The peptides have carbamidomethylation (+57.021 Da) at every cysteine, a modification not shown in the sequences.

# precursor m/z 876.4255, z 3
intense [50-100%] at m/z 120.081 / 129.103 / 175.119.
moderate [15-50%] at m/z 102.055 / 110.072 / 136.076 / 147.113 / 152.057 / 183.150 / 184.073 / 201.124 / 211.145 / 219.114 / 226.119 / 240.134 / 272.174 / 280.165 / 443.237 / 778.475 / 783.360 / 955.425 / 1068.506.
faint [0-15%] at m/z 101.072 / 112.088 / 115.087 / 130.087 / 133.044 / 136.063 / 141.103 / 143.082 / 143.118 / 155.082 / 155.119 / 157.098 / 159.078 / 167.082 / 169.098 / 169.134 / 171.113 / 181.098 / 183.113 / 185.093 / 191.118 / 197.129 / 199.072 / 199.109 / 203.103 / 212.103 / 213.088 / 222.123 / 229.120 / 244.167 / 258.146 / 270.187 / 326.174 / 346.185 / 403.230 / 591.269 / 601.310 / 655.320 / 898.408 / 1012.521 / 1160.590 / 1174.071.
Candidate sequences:
1) LPSIPRPNMS(+79.97)ICILGDQHDIDR (tentative, 45%)
2) LPS(+79.97)IPRPNMSICILGDQHDIDR (tentative, 45%)
Same sequence; the site is what is uncertain.
Species: Neurospora crassa
Assignments under the best match:
  101.072 immonium Q
  110.072 immonium H
  112.088 immonium R-NH3
  133.044 immonium C(cam)
  175.119 y1+
  183.150 a2+
  211.145 b2+
  280.165 b3-H2O+
  403.230 y3+
  655.320 y5+
  898.408 y7+
  955.425 y8+
  1068.506 y9+

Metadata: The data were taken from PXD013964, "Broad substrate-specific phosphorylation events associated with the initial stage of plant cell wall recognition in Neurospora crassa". The sample was prepared from Neurospora crassa. The protease used was trypsin. Spectra from Q Exactive.